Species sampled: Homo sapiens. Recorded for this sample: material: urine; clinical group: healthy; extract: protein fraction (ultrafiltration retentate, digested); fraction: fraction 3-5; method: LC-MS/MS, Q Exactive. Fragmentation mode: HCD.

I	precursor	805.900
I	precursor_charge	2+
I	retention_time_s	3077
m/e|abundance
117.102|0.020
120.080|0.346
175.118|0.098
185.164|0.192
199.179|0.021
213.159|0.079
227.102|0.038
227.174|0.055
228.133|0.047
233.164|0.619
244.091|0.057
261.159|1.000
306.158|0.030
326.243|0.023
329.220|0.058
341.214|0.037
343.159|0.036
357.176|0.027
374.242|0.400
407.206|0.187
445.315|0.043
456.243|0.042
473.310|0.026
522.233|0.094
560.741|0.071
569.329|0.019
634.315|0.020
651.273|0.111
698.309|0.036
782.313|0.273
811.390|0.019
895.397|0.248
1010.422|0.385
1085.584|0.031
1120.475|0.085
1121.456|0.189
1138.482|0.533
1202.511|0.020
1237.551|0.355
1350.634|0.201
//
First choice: FLLVQDIMEDTMR [very high]
Modified residues: none
Formula: C70H115N17O22S2
Intensity explained: 96%
Cleavages seen: 11 of 12
Protein: Macrophage colony-stimulating factor 1 (CSF1, P09603)
Protein's organism: Homo sapiens
Precursor neutral mass: 1609.785 Da
Order taken from the database: F1-L2
Interpreted peaks: b2 (261.159) | a2 (233.164) | y9 (1138.482) | b3 (374.242) | y8 (1010.422) | y10 (1237.551) | F immonium (120.080) | y6 (782.313) | y7 (895.397) | y11 (1350.634) | int. LV-CO (185.164) | y9-NH3 (1121.456) | y3 (407.206) | y5 (651.273) | y1 (175.118) | y4 (522.233) | y9-H2O (1120.475) | int. LV (213.159) | y9-H2O++ (560.741) | int. QD (244.091) | int. LL (227.174) | int. VQ (228.133) | a4 (445.315) | int. LVQD (456.243) | int. LVQ (341.214) | int. VQD (343.159) | y2 (306.158) | int. QDI (357.176) | b4 (473.310) | int. LLV (326.243) | int. LL-CO (199.179)